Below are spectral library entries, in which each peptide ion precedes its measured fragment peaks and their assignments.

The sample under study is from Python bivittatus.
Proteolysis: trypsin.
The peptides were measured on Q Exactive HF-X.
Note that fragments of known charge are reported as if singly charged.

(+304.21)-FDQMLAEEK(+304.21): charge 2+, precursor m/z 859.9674
110.072: 184
120.081: 38 F immonium
136.076: 35
138.055: 382
144.065: 23
159.092: 46
167.034: 21
168.065: 407
169.134: 20
173.150: 33
175.119: 48
176.160: 14
183.149: 21
186.076: 136
197.129: 27
204.087: 551
230.170: 298
232.177: 30
233.180: 54
235.119: 17
244.093: 19
248.194: 24
274.092: 155
276.217: 16
292.103: 52
305.214: 208 cleaved tag
310.213: 16
323.225: 92
353.696: 18
366.139: 145
375.134: 15 internal DQM
376.288: 24
388.288: 85
404.283: 87
410.238: 15
418.298: 31
424.288: 53 a1
450.318: 14
451.320: 329 y1
452.283: 133 b1
475.320: 31
532.788: 15
548.374: 144
552.368: 17
562.352: 41 y2-H2O
567.310: 327 b2
580.363: 160 y2
638.828: 18
662.415: 17
666.411: 20
667.373: 26 a3
691.395: 28 y3-H2O
695.368: 181 b3
695.408: 15
706.383: 22
709.405: 162 y3
721.867: 15
723.383: 31
780.442: 229 y4
798.413: 56 a4
816.521: 14
826.409: 245 b4
830.458: 73
850.962: 31 precursor-H2O^2
870.452: 19
872.554: 20
893.526: 127 y5
911.498: 48 a5
939.493: 235 b5
950.514: 14
967.518: 127
980.481: 15
982.505: 14
984.456: 19
1010.530: 180 b6
1024.568: 76 y6
1033.565: 22
1135.600: 58 y7-NH3
1136.646: 26
1139.573: 165 b7
1152.627: 113 y7
1163.638: 56
1239.614: 22
1267.654: 67 y8
1268.614: 108 b8
1276.723: 37
1286.626: 21
1288.637: 15
1334.646: 29
1397.688: 19
1408.689: 16
1414.723: 44
1489.763: 81
1541.765: 20
1543.778: 42
1545.785: 111
1557.785: 139
1563.809: 999
1701.906: 61
1718.926: 991 precursor
Conf.: confident, 99%

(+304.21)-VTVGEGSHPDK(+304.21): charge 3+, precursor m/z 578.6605
110.072: 999 H immonium
175.119: 21
179.093: 26
185.092: 20 internal PD-CO
187.071: 51 internal GE
197.103: 48 internal SH-CO
207.643: 13
213.087: 17 internal PD
225.098: 23 internal SH
230.170: 80
232.177: 13
233.180: 41
235.119: 20 internal HP
244.093: 20 internal GEG
246.099: 15
248.194: 13
264.109: 13 internal GSH-H2O
282.120: 20 internal GSH
290.182: 17
305.214: 110 cleaved tag
323.225: 31
331.213: 15
376.288: 54 a1
388.288: 45
404.283: 192 b1
414.279: 14
434.238: 18
442.274: 46
451.320: 352 y1
461.304: 14
468.184: 19
485.237: 13
487.320: 24 b2-H2O
502.264: 17
503.261: 28
505.331: 143 b2
506.276: 15
507.278: 19
508.281: 45
542.336: 14
566.347: 193 y2
570.332: 34
576.405: 26 a3
586.388: 56 b3-H2O
604.399: 185 b3
627.353: 77
636.400: 23
640.304: 13
642.331: 38 b10^2
661.421: 114 b4
662.388: 13
663.400: 985 y3
698.427: 41
726.421: 32
762.469: 27 a5
782.448: 44 y4-H2O
790.420: 20
790.463: 21 b5
790.469: 127
790.930: 23
800.458: 67 y4
809.460: 35
847.485: 189 b6
880.533: 20
888.459: 13
904.507: 16
906.523: 119 a7
911.438: 22
914.447: 17
916.508: 173 b7-H2O
917.454: 13
934.517: 356 b7
944.513: 46 y6
966.552: 13
995.558: 16
1025.568: 47
1043.580: 123 a8
1053.565: 64 b8-H2O
1071.577: 91 b8
1127.530: 14
1130.579: 65 y8
1155.681: 24
1174.567: 13
1229.643: 26 y9
1301.667: 16
1330.692: 67 y10
1406.707: 15
1411.694: 17
1413.691: 40
1419.716: 26
1422.728: 34
1425.730: 19
1429.762: 17
1503.802: 19
1555.810: 27
1560.833: 34
1573.834: 129
1576.845: 117
1715.961: 20
1733.968: 215 precursor
Conf.: confident, 99%